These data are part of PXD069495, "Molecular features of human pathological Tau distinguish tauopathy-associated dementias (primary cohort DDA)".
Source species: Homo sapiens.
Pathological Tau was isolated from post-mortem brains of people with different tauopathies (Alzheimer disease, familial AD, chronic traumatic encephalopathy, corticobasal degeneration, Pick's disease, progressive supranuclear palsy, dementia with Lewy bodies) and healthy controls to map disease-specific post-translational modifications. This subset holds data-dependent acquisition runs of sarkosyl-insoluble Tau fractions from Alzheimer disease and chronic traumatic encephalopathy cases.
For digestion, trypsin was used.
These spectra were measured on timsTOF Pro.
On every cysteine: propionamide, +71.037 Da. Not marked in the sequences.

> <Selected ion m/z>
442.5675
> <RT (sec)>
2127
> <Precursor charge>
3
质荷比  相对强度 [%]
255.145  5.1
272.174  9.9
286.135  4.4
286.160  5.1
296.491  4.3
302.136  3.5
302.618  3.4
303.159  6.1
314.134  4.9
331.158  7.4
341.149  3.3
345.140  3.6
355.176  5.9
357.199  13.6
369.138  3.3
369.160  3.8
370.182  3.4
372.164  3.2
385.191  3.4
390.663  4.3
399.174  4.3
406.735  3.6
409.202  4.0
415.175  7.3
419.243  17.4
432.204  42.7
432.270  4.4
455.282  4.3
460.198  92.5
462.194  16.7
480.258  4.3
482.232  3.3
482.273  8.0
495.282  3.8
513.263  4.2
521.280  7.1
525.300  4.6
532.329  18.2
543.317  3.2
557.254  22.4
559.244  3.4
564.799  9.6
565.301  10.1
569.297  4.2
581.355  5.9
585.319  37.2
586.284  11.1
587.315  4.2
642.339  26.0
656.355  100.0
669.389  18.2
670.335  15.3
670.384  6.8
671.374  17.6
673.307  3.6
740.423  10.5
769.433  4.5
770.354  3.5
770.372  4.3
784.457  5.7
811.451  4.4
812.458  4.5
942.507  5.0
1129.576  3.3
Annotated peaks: 272.174 y2+ +PR, 585.319 y5+ +MT(-h2o)V, 656.355 y6+ +A, 769.433 y7+ +I, 331.158 b2+ +RC, 460.198 b3+ +E, 557.254 b4+ +P, 670.335 b5+ +I, 255.145 y2-NH3+, 314.134 b2-NH3+, 303.159 a2+, 432.204 a3+, 642.339 a5+, 385.191 int AMT(-h2o)V
Potential peptides: {"RCEPIAMT(-h2o)VPR": "85%"}
Modifications: dehydration on T8
Theoretical neutral mass: 1324.6744 Da
Matched intensity: 54%
Bond coverage: 6 of 10
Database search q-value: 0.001
Source protein: Coronin-1A (CORO1A, P31146)
Protein positions: 344-354
Organism: Homo sapiens